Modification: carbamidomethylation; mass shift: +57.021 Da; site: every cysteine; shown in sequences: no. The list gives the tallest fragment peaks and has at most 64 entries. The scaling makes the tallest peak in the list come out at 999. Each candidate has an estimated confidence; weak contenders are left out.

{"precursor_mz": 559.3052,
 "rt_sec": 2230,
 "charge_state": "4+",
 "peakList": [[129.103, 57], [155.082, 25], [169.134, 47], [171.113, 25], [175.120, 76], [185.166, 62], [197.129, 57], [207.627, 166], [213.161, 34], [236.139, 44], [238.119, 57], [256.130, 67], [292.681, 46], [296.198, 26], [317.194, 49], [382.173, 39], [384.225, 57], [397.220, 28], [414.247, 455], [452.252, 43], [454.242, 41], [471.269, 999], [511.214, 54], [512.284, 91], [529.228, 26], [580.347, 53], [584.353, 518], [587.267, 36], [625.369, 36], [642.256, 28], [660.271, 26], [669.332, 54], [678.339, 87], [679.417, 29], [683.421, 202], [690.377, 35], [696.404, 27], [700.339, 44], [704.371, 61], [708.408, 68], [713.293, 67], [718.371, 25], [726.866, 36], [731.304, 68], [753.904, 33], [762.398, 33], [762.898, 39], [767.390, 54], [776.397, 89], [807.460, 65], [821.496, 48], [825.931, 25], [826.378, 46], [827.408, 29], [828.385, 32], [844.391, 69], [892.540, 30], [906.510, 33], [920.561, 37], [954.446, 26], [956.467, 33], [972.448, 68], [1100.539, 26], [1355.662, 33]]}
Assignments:
* 175.120 = y1
* 317.194 = y3
* 414.247 = y4
* 207.627 = y4^2
* 471.269 = y5
* 236.139 = y5^2
* 584.353 = y6
* 292.681 = y6^2
* 683.421 = y7
* 529.228 = b6
* 660.271 = b7
* 731.304 = b8
* 844.391 = b9
* 972.448 = b11
* 1100.539 = b12
* 1355.662 = b15
* 678.339 = b15^2
* 726.866 = b16^2
* 776.397 = b17^2
* 825.931 = b18^2
* 397.220 = y4-17
* 454.242 = y5-17
* 382.173 = b5-18
* 511.214 = b6-18
* 642.256 = b7-18
* 713.293 = b8-18
* 826.378 = b9-18
* 954.446 = b11-18
* 669.332 = b15-18^2
* 767.390 = b17-18^2
* 155.082 = internal GP
* 169.134 = internal PV-28
* 171.113 = internal LG
* 185.166 = internal VL-28
* 197.129 = internal PV
* 213.161 = internal VL
* 238.119 = internal PGT-18
* 256.130 = internal PGT
* 296.198 = internal PVV
* 384.225 = internal AKPS
* 452.252 = internal PSAPV
Match: SGPGTEMALGAKPSAPVVLGPAAR
Posterior probability: 0.99
Elemental formula: C97H164N28O30S | Mass error: +1.3 ppm | Backbone bonds with an ion: 14 of 23 | Source protein: Signal-regulatory protein gamma (SIRPG, Q9P1W8) | Position in protein: 134-157 | Protein's organism: Homo sapiens | Neutral mass: 2233.192 Da | Residues the ladder does not order: S1-E6, G10-A11, P13-A15

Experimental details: The sample comes from Homo sapiens. Proteins were digested with trypsin. Peptide fragmentation: HCD.